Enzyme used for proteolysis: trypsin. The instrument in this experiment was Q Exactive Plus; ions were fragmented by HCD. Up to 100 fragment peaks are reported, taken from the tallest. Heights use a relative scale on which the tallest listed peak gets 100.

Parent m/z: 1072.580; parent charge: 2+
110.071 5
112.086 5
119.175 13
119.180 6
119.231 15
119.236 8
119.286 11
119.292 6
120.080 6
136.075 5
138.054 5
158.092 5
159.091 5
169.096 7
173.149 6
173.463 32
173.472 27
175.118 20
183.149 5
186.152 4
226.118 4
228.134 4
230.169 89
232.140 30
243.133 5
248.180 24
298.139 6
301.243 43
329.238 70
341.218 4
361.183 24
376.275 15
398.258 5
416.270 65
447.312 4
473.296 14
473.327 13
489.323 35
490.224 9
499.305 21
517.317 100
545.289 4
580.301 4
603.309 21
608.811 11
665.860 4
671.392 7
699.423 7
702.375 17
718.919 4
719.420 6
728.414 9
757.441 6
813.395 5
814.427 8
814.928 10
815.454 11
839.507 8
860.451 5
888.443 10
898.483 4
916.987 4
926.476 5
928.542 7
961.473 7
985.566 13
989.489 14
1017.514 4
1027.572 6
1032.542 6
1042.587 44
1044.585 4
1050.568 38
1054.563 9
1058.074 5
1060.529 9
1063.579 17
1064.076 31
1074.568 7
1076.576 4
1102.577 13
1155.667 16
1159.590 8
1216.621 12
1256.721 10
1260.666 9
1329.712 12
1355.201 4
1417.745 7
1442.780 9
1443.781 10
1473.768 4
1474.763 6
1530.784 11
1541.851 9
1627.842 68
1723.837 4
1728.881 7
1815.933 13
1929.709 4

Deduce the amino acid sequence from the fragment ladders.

The precursor sits at m/z 1072.580 with charge 2+, so the neutral mass is 2143.145 Da.

y series, read from the C-terminus, starting from water plus a proton (19.018):
y1 175.118: +156.100 = R
y2 232.140: +57.022 = G
y3 361.183: +129.043 = E
y4 490.224: +129.041 = E
y5 603.309: +113.085 = L/I
y6 702.375: +99.066 = V
y7 815.454: +113.079 = L/I
y8 928.542: +113.088 = L/I
y9 985.566: +57.024 = G
y10 1042.587: +57.021 = G
y11 1155.667: +113.080 = L/I
y12 1256.721: +101.054 = T
y14 1473.768: +217.047 = maybe C(+57.02) + G; order not shown
y15 1530.784: +57.016 = G
y16 1627.842: +97.058 = P
y17 1728.881: +101.039 = T
y18 1815.933: +87.052 = S
Difference between MH+ and the last y ion: 328.22 = V with the terminal +229.16

The b ladder begins at 1.007 (a proton) and is read from the N-terminus:
b1 329.238: +328.231 = V with the terminal +229.16
b2 416.270: +87.032 = S
b3 517.317: +101.047 = T
b5 671.392: +154.075 = maybe G + P; order not shown
b6 728.414: +57.022 = G
b7 888.443: +160.029 = C(+57.02)
b8 989.489: +101.046 = T
b9 1102.577: +113.088 = L/I
b10 1159.590: +57.013 = G
b11 1216.621: +57.031 = G
b12 1329.712: +113.091 = L/I
b13 1442.780: +113.068 = L/I
b14 1541.851: +99.071 = V

The matching sequence is [+229.1629]-VSTPGGC[+57.0215]TIGGLLVLEEGR, which has a calculated mass of 2143.151 Da. The steps do not tell L from I, so the letters chosen there are not shown by the ladders.

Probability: 0.99
Fragment assignments:
* 175.118 = y1
* 232.140 = y2
* 361.183 = y3
* 490.224 = y4
* 603.309 = y5
* 702.375 = y6
* 815.454 = y7
* 928.542 = y8
* 985.566 = y9
* 1042.587 = y10
* 1155.667 = y11
* 1256.721 = y12
* 1473.768 = y14
* 1530.784 = y15
* 1627.842 = y16
* 814.427 = y16(2+)
* 1728.881 = y17
* 1815.933 = y18
* 329.238 = b1
* 416.270 = b2
* 517.317 = b3
* 671.392 = b5
* 728.414 = b6
* 888.443 = b7
* 989.489 = b8
* 1102.577 = b9
* 1159.590 = b10
* 1216.621 = b11
* 1329.712 = b12
* 1442.780 = b13
* 1541.851 = b14
* 158.092 = y1-17
* 398.258 = b2-18
* 499.305 = b3-18
* 301.243 = a1
* 489.323 = a3
* 860.451 = a7
* 1063.579 = parent-18(2+)
* 1064.076 = parent-17(2+)
* 228.134 = internal IGG
* 243.133 = internal LE
* 341.218 = internal IGGL
* 112.086 = immonium R-17
* 230.169 = intact tag
* 814.928 = y16(2+) isotope
* 1443.781 = b13 isotope
* 1474.763 = y14 isotope